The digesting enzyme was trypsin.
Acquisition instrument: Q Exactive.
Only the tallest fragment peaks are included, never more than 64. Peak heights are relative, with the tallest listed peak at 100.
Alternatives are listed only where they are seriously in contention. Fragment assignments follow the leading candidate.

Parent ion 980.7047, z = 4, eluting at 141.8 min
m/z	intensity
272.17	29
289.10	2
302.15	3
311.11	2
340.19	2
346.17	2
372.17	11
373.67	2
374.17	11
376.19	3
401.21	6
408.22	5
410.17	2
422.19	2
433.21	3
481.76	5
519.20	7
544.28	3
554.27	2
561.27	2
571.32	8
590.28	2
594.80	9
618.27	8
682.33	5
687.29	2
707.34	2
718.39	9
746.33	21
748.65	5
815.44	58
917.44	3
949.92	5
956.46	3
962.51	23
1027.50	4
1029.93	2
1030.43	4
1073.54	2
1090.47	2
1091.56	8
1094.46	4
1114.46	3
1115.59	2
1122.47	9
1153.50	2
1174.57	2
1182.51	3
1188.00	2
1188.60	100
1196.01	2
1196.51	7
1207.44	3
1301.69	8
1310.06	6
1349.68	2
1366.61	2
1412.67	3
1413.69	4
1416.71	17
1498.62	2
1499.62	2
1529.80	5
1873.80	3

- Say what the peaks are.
  y2 (272.17), y3 (401.21), y5 (571.32), y6 (718.39), y7 (815.44), y7 2+ (408.22), y8 (962.51), y8 2+ (481.76), y9 (1091.56), y10 (1188.60), y10 2+ (594.80), y11 (1301.69), y12 (1416.71), y13 (1529.80), b3 (372.17), b4 (519.20), b5 (618.27), b6 (746.33), b6 2+ (373.67), b7 2+ (422.19), b8 (956.46), b9 (1027.50), b10 (1174.57), b12 (1412.67), b16 2+ (949.92), b17 2+ (1029.93), b19 2+ (1122.47), b19 3+ (748.65), b20 2+ (1196.01), b22 2+ (1310.06), b23 2+ (1366.61), y9-H2O (1073.54), b5-CH4SO (554.27), b6-CH4SO (682.33), a5 (590.28), internal-C[Carbamidomethyl]Q (289.10), internal-PFG (302.15), internal-YM[Oxidation] (311.11), internal-LPE (340.19), internal-PEF (374.17), internal-FID (376.19), internal-YM[Oxidation]V (410.17), internal-GFID (433.21), internal-PFGLE (544.28), b17 2+ 13C (1030.43), b20 2+ 13C (1196.51), b12 13C (1413.69)

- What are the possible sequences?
  1. AHYM[Oxidation]VQPLAFHTPDC[Carbamidomethyl]NC[Carbamidomethyl]QGFIDLPEFPFGLEPR (near certain)

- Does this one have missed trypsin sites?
  Zero.